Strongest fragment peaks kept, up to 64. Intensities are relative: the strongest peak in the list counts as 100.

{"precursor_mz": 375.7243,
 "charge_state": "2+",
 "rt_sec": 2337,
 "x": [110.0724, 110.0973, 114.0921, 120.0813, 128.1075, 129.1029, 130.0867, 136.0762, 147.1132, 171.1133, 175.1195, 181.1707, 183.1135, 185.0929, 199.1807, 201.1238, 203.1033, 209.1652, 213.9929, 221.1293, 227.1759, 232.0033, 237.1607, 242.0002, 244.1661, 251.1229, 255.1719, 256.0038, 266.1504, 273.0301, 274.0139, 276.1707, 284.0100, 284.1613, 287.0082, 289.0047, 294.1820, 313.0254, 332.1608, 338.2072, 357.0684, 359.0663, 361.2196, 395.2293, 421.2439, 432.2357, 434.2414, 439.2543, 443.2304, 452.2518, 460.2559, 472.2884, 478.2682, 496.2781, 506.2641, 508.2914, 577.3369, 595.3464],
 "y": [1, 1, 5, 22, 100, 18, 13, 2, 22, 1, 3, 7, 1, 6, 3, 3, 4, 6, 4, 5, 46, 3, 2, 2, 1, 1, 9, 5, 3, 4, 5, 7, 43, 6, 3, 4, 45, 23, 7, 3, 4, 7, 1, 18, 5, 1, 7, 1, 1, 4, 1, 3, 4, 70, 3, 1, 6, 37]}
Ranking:
  [+42.0106]-LVTTFK (firm, 99%)
Mods: acetylation on the N-terminus
Calculated monoisotopic mass: 749.4323 Da
Bonds covered: 5 of 5
From protein: Fatty acid-binding protein, liver (FABP1, P07148)
Residues: 91-96
Protein's organism: Homo sapiens
Observed mass: 749.434 Da
Stretches of unproven order: none
Annotation: 120.0813 is imm. F; 128.1075 is a1; 129.1029 is y1-18; 130.0867 is y1-17; 147.1132 is y1; 183.1135 is internal-VT-18; 185.0929 is internal-TT-18; 201.1238 is internal-VT; 203.1033 is internal-TT; 227.1759 is a2; 237.1607 is b2-18; 255.1719 is b2; 276.1707 is y2-18; 294.1820 is y2; 338.2072 is b3-18; 395.2293 is y3; 439.2543 is b4-18; 478.2682 is y4-18; 496.2781 is y4; 577.3369 is y5-18; 595.3464 is y5

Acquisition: The sample was sourced from Homo sapiens. The digestion used trypsin. Fragmentation mode: HCD.